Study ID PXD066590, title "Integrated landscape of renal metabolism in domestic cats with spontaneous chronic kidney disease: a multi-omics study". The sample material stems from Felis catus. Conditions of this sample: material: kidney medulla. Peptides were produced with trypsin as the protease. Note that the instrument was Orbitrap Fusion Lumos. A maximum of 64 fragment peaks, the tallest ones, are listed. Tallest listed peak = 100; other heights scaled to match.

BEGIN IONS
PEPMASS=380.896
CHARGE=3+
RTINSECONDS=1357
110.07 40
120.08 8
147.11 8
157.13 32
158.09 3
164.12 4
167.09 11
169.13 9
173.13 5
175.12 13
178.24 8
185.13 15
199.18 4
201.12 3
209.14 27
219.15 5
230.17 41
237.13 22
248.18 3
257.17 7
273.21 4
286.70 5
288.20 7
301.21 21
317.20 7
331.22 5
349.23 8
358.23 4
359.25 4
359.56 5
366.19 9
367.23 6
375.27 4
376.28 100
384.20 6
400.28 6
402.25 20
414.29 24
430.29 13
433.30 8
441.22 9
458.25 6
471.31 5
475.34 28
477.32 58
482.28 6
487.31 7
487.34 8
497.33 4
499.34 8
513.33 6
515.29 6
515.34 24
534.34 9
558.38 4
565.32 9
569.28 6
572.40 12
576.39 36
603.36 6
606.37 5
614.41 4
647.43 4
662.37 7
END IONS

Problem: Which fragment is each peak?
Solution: 376.28: y1 +K[+229.1629]; 475.34: y2 +V; 572.40: y3 +P; 286.70: y3^2+; 237.13: b2 +HV; 384.20: b3 +F; 441.22: b4 +G; 569.28: b5 +Q; 359.25: y1-NH3; 366.19: b3-H2O; 209.14: a2; 110.07: immonium H; 120.08: immonium F; 230.17: tag ion

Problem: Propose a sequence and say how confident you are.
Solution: HVFGQPVK[+229.1629]
P(correct): 0.99

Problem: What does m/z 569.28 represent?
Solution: That peak, m/z 569.28, is b5: the first 5 residues (HVFGQ), charge 1+.

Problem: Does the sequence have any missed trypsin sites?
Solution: Missed cleavages: none.

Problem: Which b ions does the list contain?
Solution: b2, b3, b4 and b5.